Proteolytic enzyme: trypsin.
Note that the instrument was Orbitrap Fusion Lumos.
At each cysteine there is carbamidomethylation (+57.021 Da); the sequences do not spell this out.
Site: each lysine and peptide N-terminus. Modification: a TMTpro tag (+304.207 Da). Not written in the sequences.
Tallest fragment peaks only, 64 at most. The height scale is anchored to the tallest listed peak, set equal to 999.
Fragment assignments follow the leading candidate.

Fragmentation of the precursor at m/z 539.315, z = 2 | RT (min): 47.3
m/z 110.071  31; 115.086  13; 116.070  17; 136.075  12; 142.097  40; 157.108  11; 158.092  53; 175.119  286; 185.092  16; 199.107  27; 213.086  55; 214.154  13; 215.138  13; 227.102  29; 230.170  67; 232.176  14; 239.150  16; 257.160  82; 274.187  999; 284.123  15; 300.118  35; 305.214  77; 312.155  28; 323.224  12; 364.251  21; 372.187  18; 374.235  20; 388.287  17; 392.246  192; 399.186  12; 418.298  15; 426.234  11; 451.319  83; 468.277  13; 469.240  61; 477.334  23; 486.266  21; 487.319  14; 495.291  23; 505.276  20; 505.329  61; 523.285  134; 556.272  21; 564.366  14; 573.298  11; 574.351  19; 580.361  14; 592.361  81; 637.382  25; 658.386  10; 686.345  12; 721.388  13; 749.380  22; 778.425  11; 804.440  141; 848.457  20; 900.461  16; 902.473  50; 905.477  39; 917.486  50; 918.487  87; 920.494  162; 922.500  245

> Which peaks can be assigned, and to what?
y2 (274.187), y1 (175.119), b1 (392.246), b5 (804.440), y2-NH3 (257.160), b3 (592.361), cleaved tag (305.214), b2 (505.329), y4-NH3 (469.240), PD internal (213.086), y1-NH3 (158.092), SPD internal (300.118), PDV internal (312.155), a2 (477.334), a1 (364.251), y5-NH3 (556.272), y4 (486.266), b3-H2O (574.351), y3-NH3 (372.187), SP internal (185.092), a3 (564.366), b2-H2O (487.319), SPDV internal (399.186), y5 (573.298), y1-H2O (157.108)

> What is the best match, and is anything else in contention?
SISPDVR, probability 99%

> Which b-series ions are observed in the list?
b1, b2, b3 and b5.

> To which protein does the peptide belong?
Fibronectin (Fn1, P11276), residues 1950 to 1956.

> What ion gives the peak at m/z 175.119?
You are looking at y1 at m/z 175.119, which corresponds to the last residue (R), charge 1+.

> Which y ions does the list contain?
y1, y2, y4 and y5.